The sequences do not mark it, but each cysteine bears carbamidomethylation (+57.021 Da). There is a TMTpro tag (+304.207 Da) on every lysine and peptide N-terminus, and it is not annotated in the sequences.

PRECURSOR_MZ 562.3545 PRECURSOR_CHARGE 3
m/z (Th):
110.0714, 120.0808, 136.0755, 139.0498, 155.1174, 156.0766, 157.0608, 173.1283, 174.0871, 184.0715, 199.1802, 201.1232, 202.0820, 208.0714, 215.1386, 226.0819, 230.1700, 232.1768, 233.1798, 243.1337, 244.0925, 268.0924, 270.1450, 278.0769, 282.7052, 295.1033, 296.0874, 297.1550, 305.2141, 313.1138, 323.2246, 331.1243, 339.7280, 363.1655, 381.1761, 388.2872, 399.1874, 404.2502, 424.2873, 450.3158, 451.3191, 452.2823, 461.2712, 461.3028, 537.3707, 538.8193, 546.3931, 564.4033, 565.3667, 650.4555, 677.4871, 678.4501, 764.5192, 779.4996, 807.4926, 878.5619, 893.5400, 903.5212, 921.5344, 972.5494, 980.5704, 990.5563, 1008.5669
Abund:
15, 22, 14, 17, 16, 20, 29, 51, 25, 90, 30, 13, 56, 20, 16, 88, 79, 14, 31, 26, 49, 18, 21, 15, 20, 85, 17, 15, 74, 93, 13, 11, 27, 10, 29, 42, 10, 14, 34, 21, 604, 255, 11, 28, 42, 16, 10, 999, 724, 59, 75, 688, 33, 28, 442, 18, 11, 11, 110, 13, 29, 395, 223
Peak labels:
451.32 → y1 +K
564.40 → y2 +L
282.71 → y2^2
677.49 → y3 +I
764.52 → y4 +S
878.56 → y5 +N
452.28 → b1 +F
565.37 → b2 +L
678.45 → b3 +I
807.49 → b4 +E
921.53 → b5 +N
1008.57 → b6 +S
546.39 → y2-H2O
903.52 → b5-H2O
990.56 → b6-H2O
424.29 → a1
537.37 → a2
650.46 → a3
779.50 → a4
893.54 → a5
980.57 → a6
173.13 → int SI-CO
174.09 → int NS-CO
184.07 → int NS-H2O
201.12 → int SI
202.08 → int NS
215.14 → int IE-CO
226.08 → int EN-H2O
243.13 → int IE
244.09 → int EN
313.11 → int ENS-H2O
331.12 → int ENS
120.08 → imm(F)
305.21 → cleaved tag
Proposed peptide: FLIENSILK, probability 0.99
Theoretical neutral mass: 1684.0420 Da | Precursor mass error: -0.2 ppm | Share of listed intensity explained: 89% | Bond coverage: 8 of 8 | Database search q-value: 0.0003 | Residues the ladder does not order: none

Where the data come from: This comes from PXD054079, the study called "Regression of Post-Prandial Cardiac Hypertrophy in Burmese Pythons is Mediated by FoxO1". The sample comes from Python bivittatus. Sample conditions: material: heart ventricle tissue; mixed: pooled feeding timepoints (TMT multiplex). enzyme=trypsin. The mass spectrometer used for acquisition was Q Exactive HF-X. The software merged each recognised isotope cluster into one peak at charge 1.